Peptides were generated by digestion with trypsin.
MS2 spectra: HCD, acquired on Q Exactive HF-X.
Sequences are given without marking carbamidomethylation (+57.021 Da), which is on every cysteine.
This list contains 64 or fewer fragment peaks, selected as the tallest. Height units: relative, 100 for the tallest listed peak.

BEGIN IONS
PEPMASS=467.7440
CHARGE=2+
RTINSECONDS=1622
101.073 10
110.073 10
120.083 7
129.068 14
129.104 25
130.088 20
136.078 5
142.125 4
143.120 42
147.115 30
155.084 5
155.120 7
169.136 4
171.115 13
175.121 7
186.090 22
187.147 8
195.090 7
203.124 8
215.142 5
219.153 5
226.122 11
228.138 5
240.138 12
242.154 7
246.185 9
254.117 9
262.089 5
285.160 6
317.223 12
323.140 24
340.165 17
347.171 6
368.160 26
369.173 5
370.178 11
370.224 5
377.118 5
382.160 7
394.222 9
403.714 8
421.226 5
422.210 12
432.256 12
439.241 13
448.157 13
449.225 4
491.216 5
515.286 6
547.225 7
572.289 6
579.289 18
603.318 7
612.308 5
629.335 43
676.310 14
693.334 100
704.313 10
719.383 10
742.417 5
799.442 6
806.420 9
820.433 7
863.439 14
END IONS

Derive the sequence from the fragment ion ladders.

The neutral mass calculated from the precursor m/z 467.7440 and charge 2+ is 933.473 Da.

y-ion series, C-terminus onward, starting at 19.018 (water plus a proton):
y1 147.115: +128.097 = K
y2 246.185: +99.070 = V
y3 317.223: +71.038 = A
y4 432.256: +115.033 = D
y5 579.289: +147.033 = M(+15.99)
y6 693.334: +114.045 = N
y7 806.420: +113.086 = L/I
y8 863.439: +57.019 = G
Interval from the last y ion to the full peptide (MH+): 71.04 = A

b ladder, starting at 1.007 for a proton, read from the N-terminus:
b? 129.068: +128.061 = tentatively Q, or A + G, order unknown
b? 242.154: +113.086 = L/I

Peptide match AGINM[+15.9949]DAVK; calc. mass 933.459 Da. Caveat: nothing in these steps tells L from I.

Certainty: firm, 99%
Explained peaks: a2 101.073; b2 129.068; y1-H2O 129.104; y1-NH3 130.088; y1 147.115; b3 242.154; y2 246.185; int. GIN 285.160; y3 317.223; y6++ 347.171; int. NM[+15.9949]D 377.118; y7++ 403.714; y4 432.256; int. NM[+15.9949]DA 448.157; y5-CH4SO 515.286; y5 579.289; y6-CH4SO 629.335; y6-NH3 676.310; y6 693.334; y7-CH4SO 742.417; y8-CH4SO 799.442; y7 806.420; y8 863.439